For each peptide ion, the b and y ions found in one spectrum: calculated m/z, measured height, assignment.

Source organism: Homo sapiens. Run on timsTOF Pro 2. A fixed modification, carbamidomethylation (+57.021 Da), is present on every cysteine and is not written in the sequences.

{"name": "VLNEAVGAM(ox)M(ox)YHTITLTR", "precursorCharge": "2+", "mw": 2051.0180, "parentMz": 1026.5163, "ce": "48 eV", "masses": [527.282,626.351,704.430,841.489,1426.682], "heights": [61.6,73.9,100.0,28.3,42.7], "ann": ["b(5)","b(6)","y(6)","y(7)","y(12)"]}

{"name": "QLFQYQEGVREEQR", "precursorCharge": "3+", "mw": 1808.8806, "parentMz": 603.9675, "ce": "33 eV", "masses": [303.178,389.218,501.752,561.263,565.781,647.313,711.342,717.364,784.876,841.418], "heights": [25.9,17.8,26.0,30.7,55.4,53.9,52.1,20.8,100.0,37.6], "ann": ["y(2)","b(3)","y(8)++","y(4)","y(9)++","y(10)++","y(11)++","y(5)","y(12)++","y(13)++"]}

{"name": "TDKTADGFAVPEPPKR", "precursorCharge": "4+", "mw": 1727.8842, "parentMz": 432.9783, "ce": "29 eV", "masses": [249.163,345.159,345.177,362.211,400.267,446.225,497.319,503.746,517.262,626.362,632.289,689.310,723.415,822.483,907.416], "heights": [38.3,36.5,16.4,38.1,32.3,26.2,100.0,9.3,21.9,26.8,19.3,26.4,54.8,33.9,21.1], "ann": ["y(4)++","b(7)++","b(3)","y(6)++","y(3)","b(4)","y(4)","b(10)++","b(5)","y(5)","b(6)","b(7)","y(6)","y(7)","b(9)"]}

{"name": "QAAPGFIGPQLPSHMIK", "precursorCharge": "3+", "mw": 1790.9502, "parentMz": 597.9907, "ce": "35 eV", "masses": [271.140,391.237,425.214,525.792,528.296,572.283,610.845,615.328,684.379,685.367,712.381,742.388,796.935,825.465,1050.576,1107.598], "heights": [80.9,77.6,77.0,72.4,85.5,71.0,100.0,77.6,55.3,36.8,95.4,75.0,98.0,36.8,48.0,88.8], "ann": ["b(3)","y(3)","b(5)","y(9)++","y(4)","b(6)","y(11)++","y(5)","y(12)++","b(7)","y(6)","b(8)","y(15)++","y(7)","y(9)","y(10)"]}

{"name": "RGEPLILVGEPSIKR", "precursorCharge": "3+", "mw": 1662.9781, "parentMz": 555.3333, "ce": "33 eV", "masses": [343.172,416.298,440.225,503.330,553.309,600.383,666.393,729.425,779.477,786.447,885.515,935.567,998.599,1064.610,1111.683], "heights": [30.4,48.6,30.9,45.8,100.0,61.9,61.0,29.8,51.7,50.8,67.4,27.1,20.4,28.7,11.0], "ann": ["b(3)","y(3)","b(4)","y(4)","b(5)","y(5)","b(6)","y(6)","b(7)","y(7)","y(8)","b(9)","y(9)","b(10)","y(10)"]}

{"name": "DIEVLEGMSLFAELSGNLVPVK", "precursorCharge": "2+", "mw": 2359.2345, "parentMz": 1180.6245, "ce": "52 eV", "masses": [229.118,343.234,358.161,442.302,457.229,570.313,699.356,726.451,756.377,887.418,926.567,974.450,1055.609,1126.647,1234.602,1273.715,1305.640,1473.831], "heights": [80.5,100.0,65.7,82.4,89.5,31.9,23.3,55.7,67.6,39.0,59.5,45.7,51.9,27.1,31.4,40.0,40.5,75.2], "ann": ["b(2)","y(3)","b(3)","y(4)","b(4)","b(5)","b(6)","y(7)","b(7)","b(8)","y(9)","b(9)","y(10)","y(11)","b(11)","y(12)","b(12)","y(14)"]}

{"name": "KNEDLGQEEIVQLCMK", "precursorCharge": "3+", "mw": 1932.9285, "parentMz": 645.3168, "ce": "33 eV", "masses": [340.167,393.193,438.184,446.243,487.215,522.236,551.268,600.299,628.312,639.315,657.320,679.327,778.395,785.379,891.479,894.419,914.421,1043.464,1156.548], "heights": [38.4,65.5,39.6,7.8,38.4,32.1,49.6,52.8,74.2,31.8,18.3,100.0,97.0,30.3,19.2,38.1,37.8,27.9,24.9], "ann": ["y(5)++","b(7)++","y(3)","y(7)++","b(4)","b(9)++","y(4)","b(5)","b(11)++","y(10)++","b(6)","y(5)","y(6)","b(7)","y(7)","b(15)++","b(8)","b(9)","b(10)"]}

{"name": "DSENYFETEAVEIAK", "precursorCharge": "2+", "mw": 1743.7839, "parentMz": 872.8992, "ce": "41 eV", "masses": [218.150,331.234,332.109,446.152,460.277,559.345,609.215,630.382,756.284,759.425,860.472,885.326,989.515,1136.583,1285.522,1299.647,1527.649], "heights": [86.8,54.8,79.2,92.4,79.2,100.0,98.5,63.4,62.5,41.6,86.8,54.8,75.6,79.7,87.8,57.4,62.5], "ann": ["y(2)","y(3)","b(3)","b(4)","y(4)","y(5)","b(5)","y(6)","b(6)","y(7)","y(8)","b(7)","y(9)","y(10)","b(11)","y(11)","b(13)"]}

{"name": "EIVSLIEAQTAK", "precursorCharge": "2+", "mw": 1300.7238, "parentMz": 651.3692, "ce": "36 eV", "masses": [243.134,319.198,342.202,429.234,447.256,518.293,542.318,647.336,655.403,760.420,873.504,960.536,1059.604,1172.688], "heights": [28.4,43.2,16.0,68.5,10.2,71.6,22.9,100.0,4.5,82.8,27.2,67.3,15.0,16.4], "ann": ["b(2)","y(3)","b(3)","b(4)","y(4)","y(5)","b(5)","y(6)","b(6)","y(7)","y(8)","y(9)","y(10)","y(11)"]}

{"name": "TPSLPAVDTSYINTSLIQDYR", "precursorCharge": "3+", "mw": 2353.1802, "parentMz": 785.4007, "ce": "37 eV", "masses": [338.182,453.209,694.352,781.409,807.436,969.489,995.516,1109.559], "heights": [59.4,28.4,69.7,99.4,100.0,60.6,62.6,58.1], "ann": ["y(2)","y(3)","y(5)","b(8)","y(6)","b(10)","y(8)","y(9)"]}